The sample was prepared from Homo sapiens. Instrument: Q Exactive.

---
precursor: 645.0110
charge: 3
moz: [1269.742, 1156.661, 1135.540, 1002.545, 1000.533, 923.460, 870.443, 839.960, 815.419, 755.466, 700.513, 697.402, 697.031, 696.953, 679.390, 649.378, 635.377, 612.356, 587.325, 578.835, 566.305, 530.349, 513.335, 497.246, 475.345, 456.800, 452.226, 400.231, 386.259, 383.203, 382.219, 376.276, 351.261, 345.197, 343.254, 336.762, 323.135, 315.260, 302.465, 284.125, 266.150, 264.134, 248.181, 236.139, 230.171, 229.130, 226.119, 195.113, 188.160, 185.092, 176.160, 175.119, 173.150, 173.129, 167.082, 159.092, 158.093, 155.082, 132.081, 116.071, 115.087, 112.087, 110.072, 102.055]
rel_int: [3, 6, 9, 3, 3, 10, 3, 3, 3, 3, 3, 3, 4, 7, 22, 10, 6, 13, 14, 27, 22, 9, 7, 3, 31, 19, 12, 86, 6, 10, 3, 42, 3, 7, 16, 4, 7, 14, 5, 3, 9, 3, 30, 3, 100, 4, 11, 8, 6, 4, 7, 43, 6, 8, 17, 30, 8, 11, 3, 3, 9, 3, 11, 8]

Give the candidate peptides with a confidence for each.
* (tmt)-IK(tmt)PDEDLPS(ph)PGAR, 0.99

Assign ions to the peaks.
intact tag: 230.17
y(4): 400.23
y(1): 175.12
b(6)++: 578.84
y(7)-H3PO4: 679.39
y(6)-H3PO4: 566.31
b(4)++: 456.80
b(1): 343.25
a(1): 315.26
precursor-H3PO4+++: 612.36
internal-PGA: 226.12
y(4)-NH3: 383.20
y(9)-H3PO4: 923.46
y(11)-H3PO4: 1135.54
y(1)-NH3: 158.09
immonium E: 102.06
b(7)++: 635.38
b(6): 1156.66
y(2)-NH3: 229.13
y(4)-H2O: 382.22
immonium R-NH3: 112.09
b(2): 700.51
b(7): 1269.74

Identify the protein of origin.
Transcriptional activator GLI3 (GLI3, P10071), residues 437 to 449.

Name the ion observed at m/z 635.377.
m/z 635.377: b(7)++, the first 7 residues (IKPDEDL), charge 2+.

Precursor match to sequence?
Expected m/z 645.0114; deviation -0.6 ppm.

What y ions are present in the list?
y1 and y4.